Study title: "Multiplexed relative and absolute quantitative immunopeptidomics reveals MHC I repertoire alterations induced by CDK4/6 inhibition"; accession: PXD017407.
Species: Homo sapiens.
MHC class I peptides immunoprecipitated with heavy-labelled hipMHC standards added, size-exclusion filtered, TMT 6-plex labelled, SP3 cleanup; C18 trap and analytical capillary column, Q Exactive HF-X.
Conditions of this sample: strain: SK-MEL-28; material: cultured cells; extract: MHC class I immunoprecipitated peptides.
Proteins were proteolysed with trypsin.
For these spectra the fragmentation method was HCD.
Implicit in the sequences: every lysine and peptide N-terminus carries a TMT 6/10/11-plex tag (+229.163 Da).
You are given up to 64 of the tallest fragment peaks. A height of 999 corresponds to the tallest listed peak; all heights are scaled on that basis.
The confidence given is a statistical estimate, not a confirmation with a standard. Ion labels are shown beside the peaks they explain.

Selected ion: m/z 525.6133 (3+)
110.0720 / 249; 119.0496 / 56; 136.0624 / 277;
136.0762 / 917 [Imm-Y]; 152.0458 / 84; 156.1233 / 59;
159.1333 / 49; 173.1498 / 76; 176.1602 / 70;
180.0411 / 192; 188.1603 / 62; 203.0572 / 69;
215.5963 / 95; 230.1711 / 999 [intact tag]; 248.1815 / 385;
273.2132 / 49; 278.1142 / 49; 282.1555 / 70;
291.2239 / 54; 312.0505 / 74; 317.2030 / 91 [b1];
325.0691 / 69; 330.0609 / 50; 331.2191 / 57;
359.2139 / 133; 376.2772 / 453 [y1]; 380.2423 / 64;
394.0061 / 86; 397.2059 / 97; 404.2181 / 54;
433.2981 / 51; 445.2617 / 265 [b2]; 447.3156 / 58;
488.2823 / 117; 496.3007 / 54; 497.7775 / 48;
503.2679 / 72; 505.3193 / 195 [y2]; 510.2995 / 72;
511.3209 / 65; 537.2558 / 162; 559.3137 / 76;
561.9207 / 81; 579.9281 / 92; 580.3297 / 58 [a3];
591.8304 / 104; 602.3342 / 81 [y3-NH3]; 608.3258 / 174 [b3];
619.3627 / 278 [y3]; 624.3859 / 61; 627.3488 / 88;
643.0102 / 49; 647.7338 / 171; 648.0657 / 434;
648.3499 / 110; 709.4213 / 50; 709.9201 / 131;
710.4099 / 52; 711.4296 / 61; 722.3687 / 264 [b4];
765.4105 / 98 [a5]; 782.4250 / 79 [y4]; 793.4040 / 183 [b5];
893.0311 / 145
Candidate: SQYNAYNEK (0.99)
PTMs: only the fixed ones; Chemical formula: C64[13C]8H109N15[15N]2O22; Calculated monoisotopic mass: 1573.8142 Da; Matched intensity: 45%; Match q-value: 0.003; Protein: Methylsterol monooxygenase 1 (MSMO1, Q15800); Residues: 276-284; Order not fixed by the main ion series: none